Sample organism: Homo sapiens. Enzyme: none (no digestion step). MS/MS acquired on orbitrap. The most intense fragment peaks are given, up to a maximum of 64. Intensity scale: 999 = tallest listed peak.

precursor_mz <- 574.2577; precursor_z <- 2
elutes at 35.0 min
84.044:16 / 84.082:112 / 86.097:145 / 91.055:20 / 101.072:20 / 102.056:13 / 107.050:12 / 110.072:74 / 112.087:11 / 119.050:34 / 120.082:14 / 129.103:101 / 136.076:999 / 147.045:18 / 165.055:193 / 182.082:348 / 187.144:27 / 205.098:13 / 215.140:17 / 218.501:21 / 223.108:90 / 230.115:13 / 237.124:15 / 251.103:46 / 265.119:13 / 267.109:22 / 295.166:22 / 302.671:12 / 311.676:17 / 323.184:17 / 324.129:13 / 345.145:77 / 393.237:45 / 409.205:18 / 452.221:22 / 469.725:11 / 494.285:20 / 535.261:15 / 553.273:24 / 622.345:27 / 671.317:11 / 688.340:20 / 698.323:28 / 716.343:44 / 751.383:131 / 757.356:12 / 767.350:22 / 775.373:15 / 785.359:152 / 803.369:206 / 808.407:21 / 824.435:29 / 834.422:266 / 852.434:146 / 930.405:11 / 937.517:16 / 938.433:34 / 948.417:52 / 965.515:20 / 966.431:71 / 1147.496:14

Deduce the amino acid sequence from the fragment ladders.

At charge 2+, a precursor m/z of 574.2577 gives a neutral mass of 1146.501 Da.

We read the b series from the N-terminus, starting from a proton (1.007):
b(n) 323.184: +322.177 = a gap that this step does not resolve
b(n) 452.221: +129.037 = E
b(n) 553.273: +101.052 = T
b(n) 716.343: +163.070 = Y
b(n) 803.369: +87.026 = S
b(n) 966.431: +163.062 = Y
Spacing between the final b ion and MH+ minus water: 163.07 = Y

From these steps alone: [322.177]ETYSYY.

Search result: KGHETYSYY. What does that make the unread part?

The gap of 322.177 is KGH, calculated 322.175.
Calculated mass 1146.498 Da; observed 1146.501 Da.

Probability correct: 99%
Explained peaks:
  84.044 immonium E-H2O
  84.082 immonium K-NH3
  102.056 immonium E
  110.072 immonium H
  136.076 immonium Y
  182.082 y1
  223.108 internal YS-CO
  237.124 internal TY-CO
  251.103 internal YS
  265.119 internal TY
  267.109 internal HE
  323.184 b3
  324.129 internal GHE
  345.145 y2
  452.221 b4
  535.261 b5-H2O
  553.273 b5
  688.340 a6
  698.323 b6-H2O
  716.343 b6
  775.373 a7
  785.359 b7-H2O
  803.369 b7
  938.433 a8
  948.417 b8-H2O
  966.431 b8
Likely interfering peptide: RVHTQETLY, charge 2, m/z 573.80; its peaks: y2 295.166, b3 393.237, b4 494.285, b5 622.345, b6 751.383, b7 852.434, b8 965.515